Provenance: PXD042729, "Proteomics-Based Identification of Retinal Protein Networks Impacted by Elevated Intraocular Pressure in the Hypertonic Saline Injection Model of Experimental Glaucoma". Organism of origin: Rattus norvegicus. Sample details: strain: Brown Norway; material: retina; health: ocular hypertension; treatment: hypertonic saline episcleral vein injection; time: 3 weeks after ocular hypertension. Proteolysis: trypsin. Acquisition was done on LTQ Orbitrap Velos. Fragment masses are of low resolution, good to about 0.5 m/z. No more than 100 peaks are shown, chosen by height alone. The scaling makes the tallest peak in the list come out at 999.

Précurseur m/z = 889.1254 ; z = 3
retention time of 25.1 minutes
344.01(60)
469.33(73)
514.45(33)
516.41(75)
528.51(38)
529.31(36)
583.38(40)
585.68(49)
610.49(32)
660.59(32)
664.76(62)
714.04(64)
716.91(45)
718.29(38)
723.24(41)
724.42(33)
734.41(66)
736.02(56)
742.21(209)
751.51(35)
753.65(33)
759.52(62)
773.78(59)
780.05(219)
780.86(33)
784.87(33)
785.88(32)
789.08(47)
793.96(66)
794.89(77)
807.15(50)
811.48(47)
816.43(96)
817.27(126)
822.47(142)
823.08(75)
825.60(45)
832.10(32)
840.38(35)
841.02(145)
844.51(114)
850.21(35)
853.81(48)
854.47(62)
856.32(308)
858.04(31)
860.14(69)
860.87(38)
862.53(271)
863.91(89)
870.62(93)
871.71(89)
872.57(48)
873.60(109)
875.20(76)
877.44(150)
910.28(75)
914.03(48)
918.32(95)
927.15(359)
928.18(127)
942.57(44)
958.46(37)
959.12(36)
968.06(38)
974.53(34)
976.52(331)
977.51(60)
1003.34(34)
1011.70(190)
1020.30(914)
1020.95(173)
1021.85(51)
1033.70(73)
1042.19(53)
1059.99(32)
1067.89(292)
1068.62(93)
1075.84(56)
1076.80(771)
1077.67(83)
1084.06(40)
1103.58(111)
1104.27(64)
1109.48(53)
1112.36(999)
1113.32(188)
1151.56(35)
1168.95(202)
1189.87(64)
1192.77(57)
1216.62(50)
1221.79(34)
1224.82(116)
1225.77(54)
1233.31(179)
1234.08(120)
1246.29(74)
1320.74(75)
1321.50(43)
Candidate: VTELALSVEHLQNQNTEKDQVNR (very strong, 99%)
Modifications: none
Mass error: +2.9 ppm
Explained intensity: 46%
Cleavages seen: 15 of 22
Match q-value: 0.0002
Taxon: Rattus norvegicus
Neutral mass: 2664.354 Da
Order not shown by the fragments: N13-Q14, N15-E17, K18-D19, Q20-R23
Fragment annotation:
y4 516.41
y6 +KD 759.52
y9 +NTE 1103.58
y13++ 793.96
y14++ +H 862.53
y15++ +E 927.15
y16++ +V 976.52
y17++ +S 1020.30
y18++ +L 1076.80
y19++ +A 1112.36
y20++ +L 1168.95
y21++ +E 1233.31
y21+++ 822.47
y22+++ +T 856.32
b9 942.57
b11 +HL 1192.77
b12 +Q 1320.74